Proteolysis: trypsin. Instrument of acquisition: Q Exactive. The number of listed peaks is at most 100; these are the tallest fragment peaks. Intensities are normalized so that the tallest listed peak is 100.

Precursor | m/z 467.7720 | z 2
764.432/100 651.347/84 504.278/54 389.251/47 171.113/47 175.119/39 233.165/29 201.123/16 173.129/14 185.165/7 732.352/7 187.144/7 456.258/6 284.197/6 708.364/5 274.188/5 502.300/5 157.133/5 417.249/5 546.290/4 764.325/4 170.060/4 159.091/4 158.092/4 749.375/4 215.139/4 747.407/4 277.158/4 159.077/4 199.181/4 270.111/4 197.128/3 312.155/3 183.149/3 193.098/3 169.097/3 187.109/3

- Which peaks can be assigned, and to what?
  y6 764.432 | y5 651.347 | y4 504.278 | y3 389.251 | b2 171.113 | y1 175.119 | int. TL-CO 187.144 | b3 284.197 | b5 546.290 | y1-NH3 158.092 | int. TL 215.139 | y6-NH3 747.407 | int. TL-H2O 197.128

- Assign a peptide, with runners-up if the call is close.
  AVLFDTLR (confidence 99%)